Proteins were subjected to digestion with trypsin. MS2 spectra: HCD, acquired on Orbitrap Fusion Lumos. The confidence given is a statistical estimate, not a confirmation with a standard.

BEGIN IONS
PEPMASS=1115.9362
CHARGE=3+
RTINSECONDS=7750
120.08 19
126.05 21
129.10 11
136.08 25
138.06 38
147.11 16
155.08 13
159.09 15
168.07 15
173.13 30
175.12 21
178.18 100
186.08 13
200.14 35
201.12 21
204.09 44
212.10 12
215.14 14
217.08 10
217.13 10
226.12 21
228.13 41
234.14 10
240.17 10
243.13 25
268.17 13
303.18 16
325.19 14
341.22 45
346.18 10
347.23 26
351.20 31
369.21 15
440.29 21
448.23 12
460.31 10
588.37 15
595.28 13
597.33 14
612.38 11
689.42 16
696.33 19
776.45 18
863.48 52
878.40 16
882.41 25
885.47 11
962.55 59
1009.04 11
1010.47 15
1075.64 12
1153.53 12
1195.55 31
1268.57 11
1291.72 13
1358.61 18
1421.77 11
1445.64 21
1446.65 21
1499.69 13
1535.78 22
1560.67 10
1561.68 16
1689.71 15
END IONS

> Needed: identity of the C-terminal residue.
Lysine, symbol K.

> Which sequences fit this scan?
- NILVATGSEVTPFPGITIDEDTIVSSTGALSLK (near certain, 99%)

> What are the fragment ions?
120.08  immonium F
129.10  y(1)-H2O
147.11  y(1)
200.14  a(2)
228.13  b(2)
268.17  int(PGI)
341.22  b(3)
346.18  int(TPF)
347.23  y(3)
369.21  int(PGIT)
440.29  b(4)
460.31  y(4)
588.37  y(6)
597.33  int(PGITID)
612.38  b(6)
689.42  y(7)
776.45  y(8)
863.48  y(9)
885.47  b(9)
962.55  y(10)
1009.04  y(20)++
1075.64  y(11)
1291.72  y(13)
1535.78  y(15)
Looks chimeric with: TVNDLEDSYGQQWTYEQR, charge 2, m/z 1116.50; its peaks: y(1) 175.12, b(2) 201.12, y(2) 303.18, y(4) 595.28, y(5) 696.33, y(6) 882.41, y(7) 1010.47, y(9) 1195.55, y(10) 1358.61, y(11) 1445.64, y(12) 1560.67, y(13) 1689.71